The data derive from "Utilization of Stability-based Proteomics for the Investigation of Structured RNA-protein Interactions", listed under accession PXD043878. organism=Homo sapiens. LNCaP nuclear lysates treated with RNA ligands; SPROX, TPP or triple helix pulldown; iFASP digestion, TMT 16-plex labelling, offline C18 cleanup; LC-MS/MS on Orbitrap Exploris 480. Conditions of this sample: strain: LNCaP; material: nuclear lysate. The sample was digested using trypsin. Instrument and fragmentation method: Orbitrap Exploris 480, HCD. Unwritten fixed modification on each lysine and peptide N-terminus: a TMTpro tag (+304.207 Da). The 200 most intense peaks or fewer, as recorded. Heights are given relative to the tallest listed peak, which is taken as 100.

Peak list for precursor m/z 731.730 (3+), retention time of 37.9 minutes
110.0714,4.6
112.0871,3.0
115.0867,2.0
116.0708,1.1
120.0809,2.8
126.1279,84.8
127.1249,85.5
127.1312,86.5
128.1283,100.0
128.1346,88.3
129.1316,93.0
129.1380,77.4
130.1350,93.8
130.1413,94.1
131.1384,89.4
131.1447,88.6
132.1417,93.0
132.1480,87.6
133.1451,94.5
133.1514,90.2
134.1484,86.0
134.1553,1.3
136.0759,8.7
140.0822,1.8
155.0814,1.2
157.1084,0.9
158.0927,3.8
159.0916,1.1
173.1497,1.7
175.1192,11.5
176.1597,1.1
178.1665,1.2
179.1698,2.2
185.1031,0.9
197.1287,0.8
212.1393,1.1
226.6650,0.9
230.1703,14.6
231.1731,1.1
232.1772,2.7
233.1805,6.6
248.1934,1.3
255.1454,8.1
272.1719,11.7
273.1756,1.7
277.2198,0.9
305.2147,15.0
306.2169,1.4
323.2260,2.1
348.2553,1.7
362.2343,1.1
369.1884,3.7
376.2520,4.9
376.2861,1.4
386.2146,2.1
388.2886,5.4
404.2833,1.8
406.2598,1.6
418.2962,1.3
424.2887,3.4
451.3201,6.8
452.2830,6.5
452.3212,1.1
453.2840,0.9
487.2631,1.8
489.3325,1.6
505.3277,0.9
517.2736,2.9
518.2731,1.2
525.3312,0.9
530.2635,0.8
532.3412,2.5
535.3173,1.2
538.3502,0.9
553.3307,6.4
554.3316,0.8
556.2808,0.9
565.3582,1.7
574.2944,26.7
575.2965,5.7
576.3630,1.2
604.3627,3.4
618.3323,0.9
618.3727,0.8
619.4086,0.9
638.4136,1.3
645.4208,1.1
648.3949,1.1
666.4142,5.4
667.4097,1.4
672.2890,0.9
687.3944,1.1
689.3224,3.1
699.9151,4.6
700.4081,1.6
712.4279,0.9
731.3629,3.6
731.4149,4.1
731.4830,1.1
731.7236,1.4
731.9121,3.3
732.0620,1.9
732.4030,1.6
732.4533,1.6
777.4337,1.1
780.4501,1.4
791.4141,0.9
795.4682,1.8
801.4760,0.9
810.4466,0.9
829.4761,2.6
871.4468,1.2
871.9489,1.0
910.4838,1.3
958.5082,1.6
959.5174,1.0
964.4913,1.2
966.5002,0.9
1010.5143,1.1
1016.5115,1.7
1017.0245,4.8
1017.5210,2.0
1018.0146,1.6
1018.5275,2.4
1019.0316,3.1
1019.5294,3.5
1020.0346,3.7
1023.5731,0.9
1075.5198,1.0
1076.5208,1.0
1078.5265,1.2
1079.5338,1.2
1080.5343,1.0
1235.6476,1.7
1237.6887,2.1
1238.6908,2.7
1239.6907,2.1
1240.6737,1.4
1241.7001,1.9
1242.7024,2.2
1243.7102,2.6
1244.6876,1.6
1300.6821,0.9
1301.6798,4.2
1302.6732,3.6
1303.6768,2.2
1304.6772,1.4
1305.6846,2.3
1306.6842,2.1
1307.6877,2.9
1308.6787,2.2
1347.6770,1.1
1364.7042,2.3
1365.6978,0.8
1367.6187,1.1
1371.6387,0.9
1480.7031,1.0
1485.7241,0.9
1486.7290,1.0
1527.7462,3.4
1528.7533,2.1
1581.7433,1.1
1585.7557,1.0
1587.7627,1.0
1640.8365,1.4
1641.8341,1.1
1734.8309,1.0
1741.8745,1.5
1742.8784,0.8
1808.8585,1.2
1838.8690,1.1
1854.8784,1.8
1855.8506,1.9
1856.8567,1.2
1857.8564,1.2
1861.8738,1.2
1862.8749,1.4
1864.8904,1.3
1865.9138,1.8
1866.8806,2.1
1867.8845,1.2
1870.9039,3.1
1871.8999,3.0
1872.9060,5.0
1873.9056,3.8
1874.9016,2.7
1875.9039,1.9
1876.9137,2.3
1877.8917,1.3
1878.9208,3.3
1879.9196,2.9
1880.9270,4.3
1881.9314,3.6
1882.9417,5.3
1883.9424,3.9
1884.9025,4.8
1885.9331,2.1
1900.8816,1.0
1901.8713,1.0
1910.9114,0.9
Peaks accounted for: [(128.1283, "reporter"), (133.1451, "reporter"), (130.1413, "reporter"), (130.1350, "reporter"), (129.1316, "reporter"), (132.1417, "reporter"), (133.1514, "reporter"), (131.1384, "reporter"), (131.1447, "reporter"), (128.1346, "reporter"), (132.1480, "reporter"), (127.1312, "reporter"), (134.1484, "reporter"), (127.1249, "reporter"), (126.1279, "reporter"), (129.1380, "reporter"), (574.2944, "y5"), (305.2147, "tag ion"), (272.1719, "y2"), (175.1192, "y1"), (136.0759, "Imm-Y"), (255.1454, "y2-NH3"), (452.2830, "b1"), (553.3307, "b2"), (575.2965, "y5 isotope"), (666.4142, "b3"), (158.0927, "y1-NH3"), (369.1884, "y3-NH3"), (424.2887, "a1"), (689.3224, "y6"), (112.0871, "Imm-R-NH3"), (120.0809, "Imm-F"), (829.4761, "b4"), (1364.7042, "y9"), (386.2146, "y3"), (487.2631, "y4"), (273.1756, "y2 isotope"), (958.5082, "b5"), (306.2169, "tag ion isotope"), (1640.8365, "y11"), (638.4136, "a3"), (134.1553, "reporter"), (535.3173, "b2-H2O"), (871.4468, "y12^2"), (648.3949, "b3-H2O"), (1641.8341, "y11 isotope"), (1347.6770, "y9-NH3"), (871.9489, "y12^2 isotope"), (959.5174, "b5 isotope"), (453.2840, "b1 isotope"), (810.4466, "b8^2"), (157.1084, "y1-H2O"), (556.2808, "y5-H2O"), (525.3312, "a2"), (618.3323, "y8^2"), (672.2890, "y6-NH3"), (554.3316, "b2 isotope"), (1365.6978, "y9 isotope")]
Proposed sequence: FTLYENKDSTNPR (0.99)
Mods: only the fixed ones; Elemental formula: C85[13C]14H155N21[15N]4O30; Calculated mass: 2192.1723 Da; Bonds covered: 11 of 12; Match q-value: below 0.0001; Organism: Homo sapiens; Order not fixed by the main ion series: N6-K7